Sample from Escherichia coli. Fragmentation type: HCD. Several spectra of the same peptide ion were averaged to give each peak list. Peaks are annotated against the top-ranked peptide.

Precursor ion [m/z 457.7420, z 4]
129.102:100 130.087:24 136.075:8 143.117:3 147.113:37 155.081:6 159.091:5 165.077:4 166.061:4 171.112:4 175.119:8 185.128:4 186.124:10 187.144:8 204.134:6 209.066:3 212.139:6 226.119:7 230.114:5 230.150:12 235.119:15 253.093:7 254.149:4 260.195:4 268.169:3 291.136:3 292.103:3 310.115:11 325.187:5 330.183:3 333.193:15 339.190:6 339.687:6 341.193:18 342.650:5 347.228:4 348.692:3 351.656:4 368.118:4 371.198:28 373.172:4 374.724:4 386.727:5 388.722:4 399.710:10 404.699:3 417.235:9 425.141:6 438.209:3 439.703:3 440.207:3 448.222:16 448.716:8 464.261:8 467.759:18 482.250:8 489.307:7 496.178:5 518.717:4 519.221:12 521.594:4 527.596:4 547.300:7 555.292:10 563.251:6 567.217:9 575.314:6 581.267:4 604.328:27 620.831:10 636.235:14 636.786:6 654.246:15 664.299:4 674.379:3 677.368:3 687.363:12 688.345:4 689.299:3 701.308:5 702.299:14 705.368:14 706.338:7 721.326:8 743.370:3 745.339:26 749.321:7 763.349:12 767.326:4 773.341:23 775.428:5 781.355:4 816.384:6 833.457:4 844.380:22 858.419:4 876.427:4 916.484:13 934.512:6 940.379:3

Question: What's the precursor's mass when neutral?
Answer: M = (m/z − 1.00728) × 4 = 1826.939 Da.

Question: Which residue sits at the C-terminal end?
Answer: The residue is lysine (K).

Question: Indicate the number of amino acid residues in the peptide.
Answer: 17 residues long.

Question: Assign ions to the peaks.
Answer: 129.102 is y1-H2O; 147.113 is y1; 604.328 is internal-PHVNVG; 130.087 is y1-NH3; 467.759 is b9²⁺; 341.193 is y3; 230.150 is b2; 310.115 is internal-DHG; 186.124 is y2-H2O; 555.292 is y5; 417.235 is b8²⁺; 464.261 is b4; 547.300 is internal-PHVNV; 204.134 is y2; 339.190 is b6²⁺; 934.512 is b9; 212.139 is b2-H2O; 833.457 is b8; 388.722 is b7²⁺; 876.427 is y8-H2O; 677.368 is b6; 438.209 is y4-H2O; 330.183 is b6-H2O²⁺

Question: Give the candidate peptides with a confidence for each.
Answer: TKPHVNVGTI[Dioxidation]GHVDHGK, probability 99%

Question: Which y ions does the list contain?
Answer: y1, y2, y3 and y5.

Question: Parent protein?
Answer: Elongation factor Tu 2 (tufB, P0CE48), residues 9 to 25; number of other genes with the same peptide: 1.